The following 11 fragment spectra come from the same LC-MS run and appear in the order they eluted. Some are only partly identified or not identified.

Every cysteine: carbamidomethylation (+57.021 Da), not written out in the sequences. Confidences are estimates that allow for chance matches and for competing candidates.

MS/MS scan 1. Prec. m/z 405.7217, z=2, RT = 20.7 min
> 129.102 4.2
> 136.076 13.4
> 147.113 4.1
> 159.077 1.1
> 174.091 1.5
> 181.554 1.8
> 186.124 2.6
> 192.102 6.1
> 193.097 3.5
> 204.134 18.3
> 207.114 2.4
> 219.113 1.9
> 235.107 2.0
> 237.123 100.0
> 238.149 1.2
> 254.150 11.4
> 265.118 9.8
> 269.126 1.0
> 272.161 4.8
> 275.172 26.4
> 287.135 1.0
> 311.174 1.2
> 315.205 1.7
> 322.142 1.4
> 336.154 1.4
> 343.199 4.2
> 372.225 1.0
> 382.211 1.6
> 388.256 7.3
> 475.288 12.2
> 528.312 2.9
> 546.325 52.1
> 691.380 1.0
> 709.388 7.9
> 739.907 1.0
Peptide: TYASIAGK
Chance of being right: 0.99
Monoisotopic mass: 809.4283 Da
Explained intensity: 93%
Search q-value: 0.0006
Fragment ions: 237.123 is a(2), 546.325 is y(6), 275.172 is y(3), 204.134 is y(2), 136.076 is Y immonium, 475.288 is y(5), 254.150 is internal-ASI-H2O, 265.118 is b(2), 709.388 is y(7), 388.256 is y(4), 272.161 is internal-ASI, 129.102 is y(1)-H2O, 343.199 is internal-ASIA, 147.113 is y(1), 528.312 is y(6)-H2O, 186.124 is y(2)-H2O, 207.114 is internal-YA-CO, 235.107 is internal-YA, 322.142 is internal-YAS, 336.154 is b(3), 238.149 is y(5)++, 159.077 is internal-AS, 691.380 is y(7)-H2O

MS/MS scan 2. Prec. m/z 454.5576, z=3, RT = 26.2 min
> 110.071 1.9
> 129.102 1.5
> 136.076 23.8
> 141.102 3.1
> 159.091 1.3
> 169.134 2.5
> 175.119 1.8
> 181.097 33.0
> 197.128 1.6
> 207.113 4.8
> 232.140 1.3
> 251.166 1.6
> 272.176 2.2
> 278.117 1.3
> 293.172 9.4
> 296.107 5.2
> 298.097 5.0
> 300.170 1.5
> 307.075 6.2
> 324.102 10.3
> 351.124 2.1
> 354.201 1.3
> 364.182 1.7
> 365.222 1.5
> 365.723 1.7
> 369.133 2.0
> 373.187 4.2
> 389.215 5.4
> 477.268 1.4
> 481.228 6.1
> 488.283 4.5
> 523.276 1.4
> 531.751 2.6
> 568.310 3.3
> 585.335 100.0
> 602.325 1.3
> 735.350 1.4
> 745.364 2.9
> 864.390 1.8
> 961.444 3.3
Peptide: IWTPEEEDKSK
Chance of being right: 0.90
Monoisotopic mass: 1360.6511 Da
Explained intensity: 9%
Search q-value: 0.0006
Protein's organism: Lepeophtheirus salmonis
Fragment ions: 481.228 is y(8)++, 961.444 is y(8), 531.751 is y(9)++, 272.176 is a(2), 864.390 is y(7), 129.102 is y(1)-H2O, 300.170 is b(2), 477.268 is y(4), 735.350 is y(6), 159.091 is W immonium

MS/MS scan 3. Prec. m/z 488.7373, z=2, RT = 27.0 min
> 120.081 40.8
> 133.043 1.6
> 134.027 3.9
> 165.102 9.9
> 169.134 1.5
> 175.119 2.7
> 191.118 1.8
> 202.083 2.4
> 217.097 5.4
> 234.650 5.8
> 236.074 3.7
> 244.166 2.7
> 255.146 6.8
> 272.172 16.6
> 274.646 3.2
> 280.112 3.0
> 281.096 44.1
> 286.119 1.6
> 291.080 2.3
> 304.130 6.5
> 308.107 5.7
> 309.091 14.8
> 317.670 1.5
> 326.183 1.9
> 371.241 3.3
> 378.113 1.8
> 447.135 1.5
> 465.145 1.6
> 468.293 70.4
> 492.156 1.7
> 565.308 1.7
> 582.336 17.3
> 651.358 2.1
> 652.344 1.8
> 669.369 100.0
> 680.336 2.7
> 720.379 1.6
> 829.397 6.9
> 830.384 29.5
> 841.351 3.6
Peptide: FCSNPVPR
Chance of being right: 0.99
Monoisotopic mass: 975.4596 Da
Explained intensity: 67%
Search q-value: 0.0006
Fragment ions: 669.369 is y(6), 468.293 is y(4), 120.081 is F immonium, 582.336 is y(5), 272.172 is y(2), 829.397 is y(7), 255.146 is y(2)-NH3, 234.650 is y(4)++, 308.107 is b(2), 371.241 is y(3), 280.112 is a(2), 175.119 is y(1), 202.083 is internal-SN, 651.358 is y(6)-H2O, 326.183 is y(6)-H2O++, 652.344 is y(6)-NH3, 492.156 is b(4)-NH3, 565.308 is y(5)-NH3, 133.043 is C(cam) immonium

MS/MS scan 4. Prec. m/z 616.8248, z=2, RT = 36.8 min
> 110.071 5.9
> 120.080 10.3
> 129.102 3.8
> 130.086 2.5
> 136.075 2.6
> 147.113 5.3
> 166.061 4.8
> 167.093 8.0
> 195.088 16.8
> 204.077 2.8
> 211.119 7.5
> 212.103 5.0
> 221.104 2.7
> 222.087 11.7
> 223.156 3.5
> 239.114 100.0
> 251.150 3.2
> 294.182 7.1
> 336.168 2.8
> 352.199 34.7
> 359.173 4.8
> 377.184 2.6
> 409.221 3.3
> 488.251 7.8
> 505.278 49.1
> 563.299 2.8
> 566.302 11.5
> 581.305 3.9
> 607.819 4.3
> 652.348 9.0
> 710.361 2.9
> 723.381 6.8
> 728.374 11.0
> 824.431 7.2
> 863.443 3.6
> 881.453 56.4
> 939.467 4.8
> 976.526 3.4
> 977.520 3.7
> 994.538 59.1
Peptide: THIGTAFPNFK
Chance of being right: 0.99
Monoisotopic mass: 1231.6350 Da
Explained intensity: 90%
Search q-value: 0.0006
Protein's organism: Lepeophtheirus salmonis
Fragment ions: 239.114 is b(2), 994.538 is y(9), 881.453 is y(8), 505.278 is y(4), 352.199 is b(3), 566.302 is y(10)++, 728.374 is b(7), 120.080 is F immonium, 652.348 is y(5), 488.251 is y(4)-NH3, 211.119 is a(2), 824.431 is y(7), 294.182 is y(2), 723.381 is y(6), 110.071 is H immonium, 147.113 is y(1), 212.103 is internal-PN, 939.467 is b(9), 359.173 is internal-FPN, 607.819 is prec-H2O++, 581.305 is b(6), 129.102 is y(1)-H2O, 977.520 is y(9)-H2O 13C, 863.443 is y(8)-H2O, 223.156 is internal-HI-CO, 976.526 is y(9)-H2O, 409.221 is b(4), 251.150 is internal-HI, 710.361 is b(7)-H2O, 563.299 is b(6)-H2O, 221.104 is b(2)-H2O, 377.184 is internal-GTAF, 130.086 is y(1)-NH3

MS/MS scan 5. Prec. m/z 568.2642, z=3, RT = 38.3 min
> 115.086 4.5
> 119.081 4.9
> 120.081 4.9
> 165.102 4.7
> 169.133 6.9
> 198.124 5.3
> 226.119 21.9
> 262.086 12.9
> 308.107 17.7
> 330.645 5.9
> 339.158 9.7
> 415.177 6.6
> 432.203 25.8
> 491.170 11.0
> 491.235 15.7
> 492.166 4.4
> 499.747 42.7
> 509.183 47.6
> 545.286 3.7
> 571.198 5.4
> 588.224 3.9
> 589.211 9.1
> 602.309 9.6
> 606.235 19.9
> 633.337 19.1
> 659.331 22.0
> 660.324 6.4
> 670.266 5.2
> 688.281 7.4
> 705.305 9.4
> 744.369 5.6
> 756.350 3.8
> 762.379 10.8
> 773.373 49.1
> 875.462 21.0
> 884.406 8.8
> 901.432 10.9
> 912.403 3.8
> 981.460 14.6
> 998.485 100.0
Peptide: FCSNPVPQNGGLPCR
Chance of being right: 0.99
Monoisotopic mass: 1701.7715 Da
Explained intensity: 79%
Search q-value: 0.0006
Protein's organism: Lepeophtheirus salmonis
Fragment ions: 998.485 is y(9), 773.373 is y(7), 509.183 is b(4), 499.747 is y(9)++, 432.203 is y(3), 659.331 is y(6), 226.119 is internal-PQ, 606.235 is b(5), 308.107 is b(2), 491.235 is y(9)-NH3++, 981.460 is y(9)-NH3, 491.170 is b(4)-H2O, 901.432 is y(8), 602.309 is y(5), 705.305 is b(6), 589.211 is b(5)-NH3, 884.406 is y(8)-NH3, 688.281 is b(6)-NH3, 415.177 is y(3)-NH3, 198.124 is internal-PQ-CO, 120.081 is F immonium, 588.224 is b(5)-H2O, 912.403 is b(8)-H2O, 756.350 is y(7)-NH3, 545.286 is y(4)

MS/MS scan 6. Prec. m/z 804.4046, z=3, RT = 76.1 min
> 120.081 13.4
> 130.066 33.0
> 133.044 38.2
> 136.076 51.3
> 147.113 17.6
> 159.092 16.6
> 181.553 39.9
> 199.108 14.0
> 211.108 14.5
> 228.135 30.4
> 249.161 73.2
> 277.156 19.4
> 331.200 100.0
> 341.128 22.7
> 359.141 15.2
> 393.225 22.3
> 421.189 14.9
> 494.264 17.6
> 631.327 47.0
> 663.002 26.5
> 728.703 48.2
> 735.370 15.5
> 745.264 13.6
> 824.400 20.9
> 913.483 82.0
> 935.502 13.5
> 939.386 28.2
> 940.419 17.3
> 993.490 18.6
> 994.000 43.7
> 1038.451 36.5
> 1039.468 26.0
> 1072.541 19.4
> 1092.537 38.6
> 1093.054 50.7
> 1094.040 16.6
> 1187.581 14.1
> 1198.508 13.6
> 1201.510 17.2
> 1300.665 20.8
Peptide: INPTCPTDLVIDHSIQVDFAR
Chance of being right: 0.90
Monoisotopic mass: 2410.1951 Da
Explained intensity: 36%
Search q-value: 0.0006
Fragment ions: 913.483 is y(16)++, 994.000 is y(17)++ 13C, 1092.537 is y(19)++, 133.044 is C(cam) immonium, 228.135 is b(2), 341.128 is internal-PTC-H2O, 393.225 is y(3), 1300.665 is y(11), 1072.541 is y(9), 993.490 is y(17)++, 735.370 is y(6), 359.141 is internal-PTC, 211.108 is b(2)-NH3, 1187.581 is y(10), 935.502 is y(8), 120.081 is F immonium

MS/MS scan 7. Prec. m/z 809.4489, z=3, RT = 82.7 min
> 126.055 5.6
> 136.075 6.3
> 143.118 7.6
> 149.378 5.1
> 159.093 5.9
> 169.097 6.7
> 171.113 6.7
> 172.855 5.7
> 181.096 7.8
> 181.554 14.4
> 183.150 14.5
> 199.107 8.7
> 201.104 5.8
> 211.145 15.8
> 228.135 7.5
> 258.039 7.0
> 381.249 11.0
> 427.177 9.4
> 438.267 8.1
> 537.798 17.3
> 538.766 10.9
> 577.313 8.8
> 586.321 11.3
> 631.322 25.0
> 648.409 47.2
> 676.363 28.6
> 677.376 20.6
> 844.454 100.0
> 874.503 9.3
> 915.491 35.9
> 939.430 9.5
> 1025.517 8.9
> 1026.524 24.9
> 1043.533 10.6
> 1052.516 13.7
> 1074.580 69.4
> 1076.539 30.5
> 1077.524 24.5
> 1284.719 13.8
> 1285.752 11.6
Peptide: LPVAPAVPEAEPLVQAPAPVFEGK
Chance of being right: 0.90
Monoisotopic mass: 2425.3257 Da
Explained intensity: 59%
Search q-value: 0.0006
Fragment ions: 844.454 is y(8), 1074.580 is b(11), 648.409 is b(7), 915.491 is y(9), 676.363 is y(6), 1026.524 is y(10)-NH3, 211.145 is b(2), 183.150 is a(2), 1284.719 is b(13), 381.249 is b(4), 874.503 is b(9), 438.267 is internal-PLVQ, 143.118 is internal-VA-CO, 228.135 is internal-VQ, 171.113 is internal-VA, 169.097 is internal-AP

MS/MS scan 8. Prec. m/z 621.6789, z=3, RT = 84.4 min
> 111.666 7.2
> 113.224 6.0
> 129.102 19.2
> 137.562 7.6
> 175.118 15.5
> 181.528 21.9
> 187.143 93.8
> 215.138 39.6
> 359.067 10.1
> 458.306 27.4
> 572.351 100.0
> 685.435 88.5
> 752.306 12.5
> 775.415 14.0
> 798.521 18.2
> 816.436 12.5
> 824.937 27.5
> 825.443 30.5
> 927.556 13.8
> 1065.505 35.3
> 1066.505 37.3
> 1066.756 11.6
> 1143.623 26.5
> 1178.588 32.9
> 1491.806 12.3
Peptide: TLVDKYTDEIINGIIR
Chance of being right: 0.99
Monoisotopic mass: 1862.0149 Da
Explained intensity: 85%
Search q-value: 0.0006
Fragment ions: 572.351 is y(5), 187.143 is a(2), 685.435 is y(6), 215.138 is b(2), 1066.505 is b(9) 13C, 1065.505 is b(9), 1178.588 is b(10), 825.443 is y(14)++ 13C, 824.937 is y(14)++, 458.306 is y(4), 1143.623 is y(10), 798.521 is y(7), 175.118 is y(1), 775.415 is y(13)++, 927.556 is y(8), 816.436 is y(14)-NH3++

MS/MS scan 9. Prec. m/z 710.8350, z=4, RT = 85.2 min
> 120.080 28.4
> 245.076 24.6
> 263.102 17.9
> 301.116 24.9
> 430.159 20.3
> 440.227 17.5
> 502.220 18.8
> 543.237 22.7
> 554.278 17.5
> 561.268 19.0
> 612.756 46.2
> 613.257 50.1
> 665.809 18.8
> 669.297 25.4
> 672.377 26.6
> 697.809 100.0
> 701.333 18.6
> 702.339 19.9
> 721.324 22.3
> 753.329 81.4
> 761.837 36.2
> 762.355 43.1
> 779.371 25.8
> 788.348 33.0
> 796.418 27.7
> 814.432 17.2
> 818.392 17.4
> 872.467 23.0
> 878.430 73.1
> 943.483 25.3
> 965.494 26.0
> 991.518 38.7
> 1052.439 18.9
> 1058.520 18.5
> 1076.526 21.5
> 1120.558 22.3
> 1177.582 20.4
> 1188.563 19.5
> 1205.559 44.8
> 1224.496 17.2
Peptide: EGGSLKEIFDELQGLGDTYSM(+15.99)NHQR
Chance of being right: 0.90
Monoisotopic mass: 2839.3083 Da
Explained intensity: 61%
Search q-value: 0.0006
Fragment ions: 697.809 is y(12)++, 753.329 is y(13)-NH3++, 613.257 is y(10)++ 13C, 612.756 is y(10)++, 1205.559 is b(11), 761.837 is y(13)++, 788.348 is y(6), 120.080 is F immonium, 796.418 is b(8)-H2O, 669.297 is y(11)++, 943.483 is b(9)-H2O, 245.076 is internal-DE, 1076.526 is b(10), 1188.563 is b(11)-NH3, 1052.439 is y(8), 665.809 is y(12)-CH4SO++, 701.333 is b(7), 1058.520 is b(10)-H2O, 263.102 is internal-FD, 554.278 is y(4), 818.392 is y(14)++, 814.432 is b(8), 1224.496 is y(10)

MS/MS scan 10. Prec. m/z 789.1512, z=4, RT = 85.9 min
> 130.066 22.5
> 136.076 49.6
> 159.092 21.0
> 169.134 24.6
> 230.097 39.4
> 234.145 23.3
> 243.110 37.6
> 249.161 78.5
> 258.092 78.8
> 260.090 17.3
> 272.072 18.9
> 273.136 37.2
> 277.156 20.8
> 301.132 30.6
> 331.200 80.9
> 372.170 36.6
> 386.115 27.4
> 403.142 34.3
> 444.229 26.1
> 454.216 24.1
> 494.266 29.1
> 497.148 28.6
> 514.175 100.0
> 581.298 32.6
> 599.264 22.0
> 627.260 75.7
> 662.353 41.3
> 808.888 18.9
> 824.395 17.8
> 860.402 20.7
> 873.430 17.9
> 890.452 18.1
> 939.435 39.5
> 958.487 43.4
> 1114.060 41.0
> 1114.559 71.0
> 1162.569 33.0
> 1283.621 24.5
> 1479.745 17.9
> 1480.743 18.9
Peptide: NWALLDTIPLRPNDSENFVNALYQHGR
Chance of being right: 0.60
Runners-up: something unlisted (confidence 0.40)
Fragment ions: 1114.559 is y(19)++ 13C, 136.076 is Y immonium, 958.487 is y(8), 1114.060 is y(19)++, 273.136 is a(2), 372.170 is b(3), 581.298 is b(5)-NH3, 301.132 is b(2), 159.092 is W immonium, 890.452 is y(23)+++

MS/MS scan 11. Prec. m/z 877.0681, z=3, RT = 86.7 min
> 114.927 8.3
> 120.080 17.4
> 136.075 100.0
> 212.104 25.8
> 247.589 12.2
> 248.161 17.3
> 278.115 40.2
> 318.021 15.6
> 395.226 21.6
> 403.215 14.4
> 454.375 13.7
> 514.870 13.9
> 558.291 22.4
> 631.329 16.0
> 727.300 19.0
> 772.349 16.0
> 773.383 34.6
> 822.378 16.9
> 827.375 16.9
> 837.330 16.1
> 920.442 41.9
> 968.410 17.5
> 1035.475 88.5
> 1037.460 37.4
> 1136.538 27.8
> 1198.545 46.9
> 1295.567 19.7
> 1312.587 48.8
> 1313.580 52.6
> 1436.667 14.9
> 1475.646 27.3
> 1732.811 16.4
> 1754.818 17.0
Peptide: GTAGYGGYIGASVYNYDFSQYFTK
Chance of being right: 0.90
Monoisotopic mass: 2628.1809 Da
Explained intensity: 79%
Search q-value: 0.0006
Protein's organism: Lepeophtheirus salmonis
Fragment ions: 136.075 is Y immonium, 1035.475 is y(8), 1313.580 is y(10) 13C, 1312.587 is y(10), 1198.545 is y(9), 920.442 is y(7), 278.115 is internal-YN, 1037.460 is b(12)-H2O, 773.383 is y(6), 1136.538 is b(13)-H2O, 1475.646 is y(11), 212.104 is b(3)-H2O, 558.291 is y(4), 395.226 is y(3), 1295.567 is y(10)-NH3, 727.300 is b(8), 120.080 is F immonium, 248.161 is y(2), 822.378 is b(9)-H2O, 1732.811 is y(14)

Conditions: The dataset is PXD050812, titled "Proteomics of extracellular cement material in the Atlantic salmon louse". Species of origin: Lepeophtheirus salmonis. The study characterises major vault protein paralogues in the salmon louse and their expression across tissues. A single gel band at about 100 kDa from cement of adult female lice was analysed by proteomics to identify the protein. Experimental condition: material: cement (egg string material); time: adult female; extract: SDS-PAGE gel band at 100 kDa. The sample was digested using trypsin. Instrument = Orbitrap Eclipse; fragmentation = HCD.